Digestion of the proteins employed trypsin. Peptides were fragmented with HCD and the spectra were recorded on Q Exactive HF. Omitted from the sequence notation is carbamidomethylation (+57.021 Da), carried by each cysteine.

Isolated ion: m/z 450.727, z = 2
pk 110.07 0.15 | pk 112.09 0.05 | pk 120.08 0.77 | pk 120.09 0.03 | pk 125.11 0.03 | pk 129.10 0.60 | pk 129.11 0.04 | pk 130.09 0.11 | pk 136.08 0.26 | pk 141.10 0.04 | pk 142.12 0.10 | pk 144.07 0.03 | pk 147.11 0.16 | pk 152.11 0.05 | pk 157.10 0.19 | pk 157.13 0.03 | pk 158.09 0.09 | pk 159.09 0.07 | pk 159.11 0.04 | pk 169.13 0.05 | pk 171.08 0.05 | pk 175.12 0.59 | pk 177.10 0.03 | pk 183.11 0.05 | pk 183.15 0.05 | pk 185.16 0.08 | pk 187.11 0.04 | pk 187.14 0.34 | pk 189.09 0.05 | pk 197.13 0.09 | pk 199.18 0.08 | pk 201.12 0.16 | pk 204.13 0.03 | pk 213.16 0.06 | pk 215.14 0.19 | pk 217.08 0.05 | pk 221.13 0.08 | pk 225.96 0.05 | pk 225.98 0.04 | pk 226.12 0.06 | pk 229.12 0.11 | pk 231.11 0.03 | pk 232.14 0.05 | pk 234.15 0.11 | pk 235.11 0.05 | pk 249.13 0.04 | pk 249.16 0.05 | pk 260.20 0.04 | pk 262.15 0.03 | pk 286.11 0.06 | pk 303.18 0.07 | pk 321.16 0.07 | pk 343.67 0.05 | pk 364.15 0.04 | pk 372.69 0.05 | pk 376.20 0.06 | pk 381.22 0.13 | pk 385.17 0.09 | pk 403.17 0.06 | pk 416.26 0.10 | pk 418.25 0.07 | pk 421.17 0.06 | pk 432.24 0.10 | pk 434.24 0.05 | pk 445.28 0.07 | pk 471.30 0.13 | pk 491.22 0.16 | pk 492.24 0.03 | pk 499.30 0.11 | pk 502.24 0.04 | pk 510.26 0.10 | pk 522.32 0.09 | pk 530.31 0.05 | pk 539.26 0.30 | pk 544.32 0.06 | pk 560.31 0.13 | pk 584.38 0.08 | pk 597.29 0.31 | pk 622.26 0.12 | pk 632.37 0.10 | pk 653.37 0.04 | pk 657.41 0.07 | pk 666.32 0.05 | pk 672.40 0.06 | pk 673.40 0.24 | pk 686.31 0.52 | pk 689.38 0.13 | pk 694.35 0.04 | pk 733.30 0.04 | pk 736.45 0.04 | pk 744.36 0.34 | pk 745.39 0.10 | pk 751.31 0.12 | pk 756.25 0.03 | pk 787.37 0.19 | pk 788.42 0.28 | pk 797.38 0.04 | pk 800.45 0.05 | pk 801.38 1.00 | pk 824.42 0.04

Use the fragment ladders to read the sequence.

Precursor m/z = 450.727, charge = 2+, neutral mass = 899.439 Da.

The y series goes from the C-terminus, and its starting value is water plus a proton (19.018):
y1 147.11: +128.09 = K
y2 234.15: +87.04 = S
y3 381.22: +147.07 = F
y4 510.26: +129.04 = E
y5 597.29: +87.03 = S
y6 744.36: +147.07 = F
y7 801.38: +57.02 = G
What remains between the final y ion and the whole peptide (MH+)? 99.07 = V

The peptide that matches is VGFSEFSK, with a calculated mass of 899.439 Da.

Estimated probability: 99%
Assigned peaks: y1 = 147.11 | y2 = 234.15 | y3 = 381.22 | y4 = 510.26 | y5 = 597.29 | y6 = 744.36 | y6(2+) = 372.69 | y7 = 801.38 | b2 = 157.10 | y1-NH3 = 130.09 | y4-H2O = 492.24 | a2 = 129.10 | int. FSE = 364.15 | int. GFSE = 421.17 | immonium F = 120.08